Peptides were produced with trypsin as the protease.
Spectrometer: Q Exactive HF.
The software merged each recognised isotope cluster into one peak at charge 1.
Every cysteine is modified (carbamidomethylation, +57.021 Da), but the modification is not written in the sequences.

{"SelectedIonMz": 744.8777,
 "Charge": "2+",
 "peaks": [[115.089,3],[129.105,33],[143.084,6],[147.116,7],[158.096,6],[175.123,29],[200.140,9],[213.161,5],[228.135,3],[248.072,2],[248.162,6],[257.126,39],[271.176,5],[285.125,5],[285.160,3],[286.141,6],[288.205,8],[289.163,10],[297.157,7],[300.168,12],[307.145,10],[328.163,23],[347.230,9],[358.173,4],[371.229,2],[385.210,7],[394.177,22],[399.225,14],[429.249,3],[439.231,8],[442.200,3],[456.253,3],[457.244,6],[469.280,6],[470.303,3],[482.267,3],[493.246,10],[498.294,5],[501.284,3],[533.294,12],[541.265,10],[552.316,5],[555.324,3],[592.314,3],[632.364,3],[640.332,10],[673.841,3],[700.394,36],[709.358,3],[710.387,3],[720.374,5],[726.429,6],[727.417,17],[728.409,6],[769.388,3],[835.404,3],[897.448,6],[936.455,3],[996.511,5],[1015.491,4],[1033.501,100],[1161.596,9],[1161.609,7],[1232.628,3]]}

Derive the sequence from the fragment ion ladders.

With m/z 744.8777 and charge 2+, the precursor has a neutral mass of 1487.741 Da.

The y series is read from the C-terminus and starts from water plus a proton (19.018):
y2 307.145: +288.127 = possibly C(+57.02) + K (order not shown)
y3 394.177: +87.032 = S
y4 493.246: +99.069 = V
y5 592.314: +99.068 = V
y6 720.374: +128.060 = Q
y7 835.404: +115.030 = D
y8 936.455: +101.051 = T
y9 1033.501: +97.046 = P
y10 1161.596: +128.095 = K
y11 1232.628: +71.032 = A
From the last y ion up to MH+: 256.12 = perhaps Q + Q

b series, reading in from the N-terminus, initial value a proton (1.007):
b? 257.126: +256.119 = perhaps Q + Q
b? 328.163: +71.037 = A
b? 456.253: +128.090 = K
b? 769.388: +313.135 = a stretch of undetermined residues
b? 897.448: +128.060 = Q
b? 996.511: +99.063 = V

These singly charged ions give only part of the sequence: (256.119 Da)AKPTDQVVS(288.127 Da).

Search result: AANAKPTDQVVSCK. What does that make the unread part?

- AAN: calculated 256.117, observed 256.119
- C(cam)K: calculated 288.126, observed 288.127
Peptide mass: 1487.740 Da (calculated).

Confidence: firm
Fragment annotation:
ion	m/z
internal AK	200.140
internal QV	228.135
internal SC	248.072
b(3)	257.126
a(4)	300.168
y(2)	307.145
b(4)	328.163
y(3)	394.177
b(5)-NH3	439.231
b(5)	456.253
y(4)	493.246
internal PTDQV	541.265
y(5)	592.314
internal PTDQVV	640.332
y(12)++	673.841
y(13)++	709.358
y(6)	720.374
b(8)	769.388
y(7)	835.404
b(9)	897.448
y(8)	936.455
b(10)	996.511
y(9)-H2O	1015.491
y(9)	1033.501
y(10)	1161.596
y(11)	1232.628